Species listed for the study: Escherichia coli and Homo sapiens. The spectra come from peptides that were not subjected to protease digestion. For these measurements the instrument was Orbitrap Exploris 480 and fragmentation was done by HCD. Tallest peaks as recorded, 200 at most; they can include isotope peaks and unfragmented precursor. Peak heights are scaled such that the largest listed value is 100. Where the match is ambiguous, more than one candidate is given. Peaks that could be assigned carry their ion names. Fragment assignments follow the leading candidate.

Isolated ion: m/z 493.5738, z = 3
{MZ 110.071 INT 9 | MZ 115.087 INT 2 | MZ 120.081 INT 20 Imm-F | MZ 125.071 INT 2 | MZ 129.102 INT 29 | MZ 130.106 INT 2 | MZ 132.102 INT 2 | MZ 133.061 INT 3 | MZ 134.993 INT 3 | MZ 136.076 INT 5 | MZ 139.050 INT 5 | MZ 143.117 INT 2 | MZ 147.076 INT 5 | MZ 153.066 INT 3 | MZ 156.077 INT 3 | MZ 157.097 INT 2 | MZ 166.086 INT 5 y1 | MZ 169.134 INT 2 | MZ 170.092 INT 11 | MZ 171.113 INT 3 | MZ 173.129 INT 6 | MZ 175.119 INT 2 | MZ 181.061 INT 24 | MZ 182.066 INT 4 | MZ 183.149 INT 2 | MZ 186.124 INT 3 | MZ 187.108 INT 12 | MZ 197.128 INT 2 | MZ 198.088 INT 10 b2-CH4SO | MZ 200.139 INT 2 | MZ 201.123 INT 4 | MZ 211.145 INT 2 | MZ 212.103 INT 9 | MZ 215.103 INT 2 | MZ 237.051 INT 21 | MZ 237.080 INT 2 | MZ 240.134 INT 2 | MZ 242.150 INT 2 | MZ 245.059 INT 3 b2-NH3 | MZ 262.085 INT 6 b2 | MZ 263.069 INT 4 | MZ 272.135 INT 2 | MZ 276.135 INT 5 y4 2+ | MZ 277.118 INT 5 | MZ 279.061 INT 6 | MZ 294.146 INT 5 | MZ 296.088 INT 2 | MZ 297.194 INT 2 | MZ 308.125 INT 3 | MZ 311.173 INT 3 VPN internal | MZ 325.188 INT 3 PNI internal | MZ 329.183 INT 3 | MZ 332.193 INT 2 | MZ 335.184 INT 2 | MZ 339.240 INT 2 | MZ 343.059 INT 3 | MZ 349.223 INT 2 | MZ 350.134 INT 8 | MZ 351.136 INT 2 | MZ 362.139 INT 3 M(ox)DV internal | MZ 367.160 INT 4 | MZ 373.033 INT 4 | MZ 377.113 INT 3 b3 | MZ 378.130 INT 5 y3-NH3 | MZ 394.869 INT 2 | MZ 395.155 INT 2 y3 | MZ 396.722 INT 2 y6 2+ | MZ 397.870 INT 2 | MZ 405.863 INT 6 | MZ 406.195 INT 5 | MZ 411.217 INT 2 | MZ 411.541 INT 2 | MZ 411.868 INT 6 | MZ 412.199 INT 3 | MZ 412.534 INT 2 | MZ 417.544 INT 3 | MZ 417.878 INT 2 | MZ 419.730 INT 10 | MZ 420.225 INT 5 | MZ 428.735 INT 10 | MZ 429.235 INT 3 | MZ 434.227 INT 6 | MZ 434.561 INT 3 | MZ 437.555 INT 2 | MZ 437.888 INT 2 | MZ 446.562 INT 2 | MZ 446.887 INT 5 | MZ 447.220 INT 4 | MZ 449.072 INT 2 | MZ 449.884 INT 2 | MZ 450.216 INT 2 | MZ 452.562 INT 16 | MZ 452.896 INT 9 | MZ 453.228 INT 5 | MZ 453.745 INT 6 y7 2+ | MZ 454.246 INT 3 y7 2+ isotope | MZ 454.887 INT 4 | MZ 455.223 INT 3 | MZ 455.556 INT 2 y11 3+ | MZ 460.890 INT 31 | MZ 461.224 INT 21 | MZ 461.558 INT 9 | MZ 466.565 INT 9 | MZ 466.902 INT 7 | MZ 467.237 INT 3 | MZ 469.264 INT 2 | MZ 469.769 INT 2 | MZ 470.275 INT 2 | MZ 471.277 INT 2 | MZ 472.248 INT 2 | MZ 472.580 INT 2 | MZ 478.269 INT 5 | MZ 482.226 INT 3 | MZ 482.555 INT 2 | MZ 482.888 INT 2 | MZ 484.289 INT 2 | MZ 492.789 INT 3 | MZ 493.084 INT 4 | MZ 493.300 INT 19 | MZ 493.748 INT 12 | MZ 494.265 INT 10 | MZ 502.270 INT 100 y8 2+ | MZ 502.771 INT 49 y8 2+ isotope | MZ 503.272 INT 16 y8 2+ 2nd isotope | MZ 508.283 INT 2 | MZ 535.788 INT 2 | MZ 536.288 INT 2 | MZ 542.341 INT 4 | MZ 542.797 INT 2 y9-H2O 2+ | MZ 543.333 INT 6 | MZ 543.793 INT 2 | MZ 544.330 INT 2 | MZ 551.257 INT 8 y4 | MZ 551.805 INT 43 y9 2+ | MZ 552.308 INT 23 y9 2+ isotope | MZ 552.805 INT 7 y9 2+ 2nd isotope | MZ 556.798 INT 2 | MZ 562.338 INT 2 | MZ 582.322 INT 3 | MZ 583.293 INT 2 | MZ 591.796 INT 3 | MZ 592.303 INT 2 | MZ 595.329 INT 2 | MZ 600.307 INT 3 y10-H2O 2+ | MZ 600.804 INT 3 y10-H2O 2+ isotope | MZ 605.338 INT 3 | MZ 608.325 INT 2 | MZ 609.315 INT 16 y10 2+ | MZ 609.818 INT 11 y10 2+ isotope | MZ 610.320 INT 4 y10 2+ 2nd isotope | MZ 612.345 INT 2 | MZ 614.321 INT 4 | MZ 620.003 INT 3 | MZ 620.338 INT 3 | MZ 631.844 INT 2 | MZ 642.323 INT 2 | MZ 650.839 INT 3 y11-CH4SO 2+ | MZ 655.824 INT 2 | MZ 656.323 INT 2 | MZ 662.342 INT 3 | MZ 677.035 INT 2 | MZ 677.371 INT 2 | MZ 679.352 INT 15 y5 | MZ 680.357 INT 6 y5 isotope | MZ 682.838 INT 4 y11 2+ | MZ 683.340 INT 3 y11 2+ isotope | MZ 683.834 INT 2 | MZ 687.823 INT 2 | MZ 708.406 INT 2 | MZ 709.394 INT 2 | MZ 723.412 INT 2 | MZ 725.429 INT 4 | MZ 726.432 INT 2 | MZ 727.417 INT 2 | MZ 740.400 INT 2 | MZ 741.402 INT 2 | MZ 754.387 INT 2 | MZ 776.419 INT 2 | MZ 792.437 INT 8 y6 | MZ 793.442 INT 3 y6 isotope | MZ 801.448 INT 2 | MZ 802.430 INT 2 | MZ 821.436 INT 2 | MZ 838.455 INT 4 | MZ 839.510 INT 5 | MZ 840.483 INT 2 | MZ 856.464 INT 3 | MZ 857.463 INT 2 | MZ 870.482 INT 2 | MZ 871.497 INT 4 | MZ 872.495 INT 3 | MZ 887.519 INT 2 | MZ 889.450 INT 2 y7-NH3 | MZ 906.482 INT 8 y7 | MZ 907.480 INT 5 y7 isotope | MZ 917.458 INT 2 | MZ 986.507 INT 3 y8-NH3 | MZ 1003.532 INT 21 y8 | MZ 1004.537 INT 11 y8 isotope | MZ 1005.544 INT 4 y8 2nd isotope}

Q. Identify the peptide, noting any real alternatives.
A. NM(ox)DVPNIKRNDF, 0.99